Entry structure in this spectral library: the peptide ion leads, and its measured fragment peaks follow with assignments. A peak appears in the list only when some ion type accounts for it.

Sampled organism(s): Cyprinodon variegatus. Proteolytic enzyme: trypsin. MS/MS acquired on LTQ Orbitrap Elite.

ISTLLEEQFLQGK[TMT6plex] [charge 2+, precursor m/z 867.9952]
1207.643 | 14% (y8); 1078.600 | 8% (y7); 932.537 | 7% (y6-NH3); 821.512 | 30% (y5)
674.440 | 43% (y4); 561.356 | 56% (y3); 544.331 | 20% (y3-NH3); 433.297 | 70% (y2)
415.255 | 18% (b4); 397.244 | 7% (b4-H2O); 387.261 | 10% (a4); 387.152 | 11% (EEQ internal)
376.276 | 23% (y1); 372.177 | 7% (LEE internal); 369.142 | 14% (EEQ-H2O internal); 356.218 | 7% (LLE internal)
302.171 | 29% (b3); 284.161 | 100% (b3-H2O); 230.170 | 54% (tag ion); 201.123 | 7% (b2)
183.113 | 15% (b2-H2O); 173.129 | 6% (a2); 120.081 | 6% (Imm-F); 101.071 | 10% (Imm-Q)
Match confidence: 0.99

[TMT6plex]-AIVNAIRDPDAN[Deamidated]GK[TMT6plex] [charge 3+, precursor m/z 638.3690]
1913.083 | 63% (prec); 1480.797 | 24% (b12); 1294.732 | 36% (b10); 1085.537 | 9% (y8-NH3)
1082.650 | 37% (b8); 946.459 | 6% (y7); 831.440 | 45% (y6); 811.521 | 8% (b6)
750.400 | 5% (y12++); 734.388 | 15% (y5); 698.440 | 46% (b5); 670.444 | 11% (a5)
627.402 | 41% (b4); 619.362 | 29% (y4); 548.325 | 17% (y3); 513.360 | 33% (b3)
484.315 | 8% (b7++); 433.297 | 54% (y2); 414.292 | 35% (b2); 386.297 | 10% (a2)
376.276 | 17% (y1); 301.208 | 40% (b1); 273.212 | 22% (a1); 230.170 | 100% (tag ion)
Match confidence: 0.99

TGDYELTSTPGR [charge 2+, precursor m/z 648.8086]
1023.501 | 12% (y9); 860.448 | 30% (y8); 842.435 | 11% (y8-H2O); 731.405 | 43% (y7)
618.321 | 58% (y6); 517.273 | 30% (y5); 430.240 | 10% (y4); 329.193 | 33% (y3)
312.167 | 75% (y3-NH3); 274.103 | 88% (b3); 175.119 | 72% (y1); 159.077 | 35% (b2)
158.092 | 31% (y1-NH3); 136.076 | 100% (Imm-Y); 112.087 | 13% (Imm-R-NH3)
Match confidence: 0.99